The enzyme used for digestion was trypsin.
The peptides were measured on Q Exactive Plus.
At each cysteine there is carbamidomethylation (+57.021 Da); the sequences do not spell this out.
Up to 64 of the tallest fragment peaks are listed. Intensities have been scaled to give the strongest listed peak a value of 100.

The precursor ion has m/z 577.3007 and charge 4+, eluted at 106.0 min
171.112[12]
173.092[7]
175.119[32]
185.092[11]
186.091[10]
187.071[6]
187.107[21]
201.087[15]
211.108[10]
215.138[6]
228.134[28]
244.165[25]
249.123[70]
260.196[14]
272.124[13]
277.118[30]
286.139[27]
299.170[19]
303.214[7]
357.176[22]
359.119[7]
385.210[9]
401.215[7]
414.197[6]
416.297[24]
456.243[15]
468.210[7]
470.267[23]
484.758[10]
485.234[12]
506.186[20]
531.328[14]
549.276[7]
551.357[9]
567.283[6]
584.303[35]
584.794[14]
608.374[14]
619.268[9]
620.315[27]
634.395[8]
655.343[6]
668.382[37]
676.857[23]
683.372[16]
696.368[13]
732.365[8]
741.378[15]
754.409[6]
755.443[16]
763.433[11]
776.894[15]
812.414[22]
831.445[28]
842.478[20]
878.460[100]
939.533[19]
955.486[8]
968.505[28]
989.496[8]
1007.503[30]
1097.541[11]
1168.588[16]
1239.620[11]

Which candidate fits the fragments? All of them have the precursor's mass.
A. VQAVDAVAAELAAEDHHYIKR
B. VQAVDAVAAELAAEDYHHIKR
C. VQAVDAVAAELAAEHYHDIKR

Select C (VQAVDAVAAELAAEHYHDIKR).

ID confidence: 0.99
Peak labels: 175.12 [y1]; 303.21 [y2]; 416.30 [y3]; 531.33 [y4]; 668.38 [y5]; 831.45 [y6]; 968.51 [y7]; 484.76 [y7^2]; 1097.54 [y8]; 549.28 [y8^2]; 1168.59 [y9]; 584.79 [y9^2]; 1239.62 [y10]; 620.32 [y10^2]; 676.86 [y11^2]; 741.38 [y12^2]; 776.89 [y13^2]; 812.41 [y14^2]; 228.13 [b2]; 299.17 [b3]; 584.30 [b6]; 683.37 [b7]; 754.41 [b8]; 732.37 [y12-H2O^2]; 211.11 [b2-NH3]; 171.11 [internal-AV]; 173.09 [internal-AE-CO]; 187.07 [internal-DA]; 201.09 [internal-AE]; 272.12 [internal-AAE]; 286.14 [internal-AVD]; 357.18 [internal-AVDA]; 385.21 [internal-VDAV]; 414.20 [internal-QAVD]